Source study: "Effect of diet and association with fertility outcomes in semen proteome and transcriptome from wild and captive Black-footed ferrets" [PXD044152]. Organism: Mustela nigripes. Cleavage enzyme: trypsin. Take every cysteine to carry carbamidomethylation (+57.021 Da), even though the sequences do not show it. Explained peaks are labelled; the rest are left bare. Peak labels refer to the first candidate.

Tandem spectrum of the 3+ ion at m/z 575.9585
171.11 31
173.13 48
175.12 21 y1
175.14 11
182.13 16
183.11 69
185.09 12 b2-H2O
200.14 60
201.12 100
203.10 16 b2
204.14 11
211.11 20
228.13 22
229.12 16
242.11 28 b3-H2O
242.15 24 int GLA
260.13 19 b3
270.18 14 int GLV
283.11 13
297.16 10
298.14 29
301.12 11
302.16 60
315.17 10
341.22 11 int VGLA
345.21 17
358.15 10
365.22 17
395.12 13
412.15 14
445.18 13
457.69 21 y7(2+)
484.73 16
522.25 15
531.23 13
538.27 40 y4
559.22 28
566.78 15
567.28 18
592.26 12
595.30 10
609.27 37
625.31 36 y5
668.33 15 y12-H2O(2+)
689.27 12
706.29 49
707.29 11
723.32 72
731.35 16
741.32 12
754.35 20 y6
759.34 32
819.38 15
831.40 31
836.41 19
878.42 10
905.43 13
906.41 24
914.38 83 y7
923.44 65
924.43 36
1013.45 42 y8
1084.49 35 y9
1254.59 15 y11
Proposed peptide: TTGLVGLAVCESPHER
How sure: confident, 99%
Lower-ranked matches: none close
PTMs: only the fixed ones
Elemental formula: C72H120N22O25S
Explained intensity: 27%
Bond coverage: 10 of 15
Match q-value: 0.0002
Precursor neutral mass: 1724.854 Da